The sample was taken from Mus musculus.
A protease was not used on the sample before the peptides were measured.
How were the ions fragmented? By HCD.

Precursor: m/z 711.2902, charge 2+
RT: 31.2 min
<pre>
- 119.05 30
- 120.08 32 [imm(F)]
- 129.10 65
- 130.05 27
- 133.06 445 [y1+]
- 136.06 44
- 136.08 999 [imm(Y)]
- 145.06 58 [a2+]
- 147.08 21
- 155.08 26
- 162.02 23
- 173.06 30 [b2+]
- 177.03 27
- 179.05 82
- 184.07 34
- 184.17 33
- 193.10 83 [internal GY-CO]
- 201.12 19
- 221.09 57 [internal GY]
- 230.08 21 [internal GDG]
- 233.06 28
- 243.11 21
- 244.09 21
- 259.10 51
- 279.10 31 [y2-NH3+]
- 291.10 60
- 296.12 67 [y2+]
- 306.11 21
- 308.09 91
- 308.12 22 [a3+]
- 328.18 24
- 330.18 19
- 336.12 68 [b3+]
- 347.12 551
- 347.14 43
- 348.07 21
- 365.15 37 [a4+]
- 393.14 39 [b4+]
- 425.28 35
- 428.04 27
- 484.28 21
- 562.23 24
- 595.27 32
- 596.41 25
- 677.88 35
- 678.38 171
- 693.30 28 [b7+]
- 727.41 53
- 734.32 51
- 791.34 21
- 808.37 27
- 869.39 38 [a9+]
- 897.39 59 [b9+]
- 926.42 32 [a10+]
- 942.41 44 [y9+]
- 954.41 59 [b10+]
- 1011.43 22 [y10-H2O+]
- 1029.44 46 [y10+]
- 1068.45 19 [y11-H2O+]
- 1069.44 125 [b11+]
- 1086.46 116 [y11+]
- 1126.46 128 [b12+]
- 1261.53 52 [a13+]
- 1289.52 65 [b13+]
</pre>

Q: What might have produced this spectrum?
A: DGYGSGRGFGDGYN (confidence 99%)

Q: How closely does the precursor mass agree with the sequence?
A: The expected m/z is 711.2895, making the error +1.0 ppm.

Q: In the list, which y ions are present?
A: y1, y2, y9, y10 and y11.

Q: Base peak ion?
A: At m/z 136.08 the ion is imm(Y), which denotes the immonium ion of tyrosine.